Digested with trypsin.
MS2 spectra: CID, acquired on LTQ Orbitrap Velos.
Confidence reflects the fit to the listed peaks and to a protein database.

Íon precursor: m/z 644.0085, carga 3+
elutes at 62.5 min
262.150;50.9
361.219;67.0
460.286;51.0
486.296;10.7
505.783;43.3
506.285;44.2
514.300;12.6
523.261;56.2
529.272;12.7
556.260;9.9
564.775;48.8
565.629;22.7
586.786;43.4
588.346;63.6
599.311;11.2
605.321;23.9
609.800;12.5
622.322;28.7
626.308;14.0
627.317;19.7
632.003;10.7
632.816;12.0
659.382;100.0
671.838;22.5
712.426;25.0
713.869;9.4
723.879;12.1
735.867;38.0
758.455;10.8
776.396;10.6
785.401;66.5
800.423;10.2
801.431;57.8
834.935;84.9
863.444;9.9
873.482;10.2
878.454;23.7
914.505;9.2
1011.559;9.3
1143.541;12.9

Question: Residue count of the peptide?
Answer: 17 residues long.

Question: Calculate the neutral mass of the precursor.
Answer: In daltons, 1929.004, from (m/z − 1.00728) × 3.

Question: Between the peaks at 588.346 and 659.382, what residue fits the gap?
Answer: Gap 71.036: alanine (A), residue mass 71.037.

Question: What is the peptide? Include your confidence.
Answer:
1. LLKEEVSEEDVAQVVSR, firm

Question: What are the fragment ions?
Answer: {"y(2)": 262.150, "y(3)": 361.219, "y(4)": 460.286, "b(9)^2": 529.272, "b(10)^2": 586.786, "y(5)": 588.346, "y(11)^2": 609.800, "b(11)-H2O^2": 627.317, "y(6)": 659.382, "b(12)^2": 671.838, "b(6)": 712.426, "b(13)^2": 735.867, "y(7)": 758.455, "b(14)-H2O^2": 776.396, "b(14)^2": 785.401, "b(15)^2": 834.935, "y(8)": 873.482, "b(16)^2": 878.454}

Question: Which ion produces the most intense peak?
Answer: m/z 659.382, ion y(6), the last 6 residues (AQVVSR), charge 1+.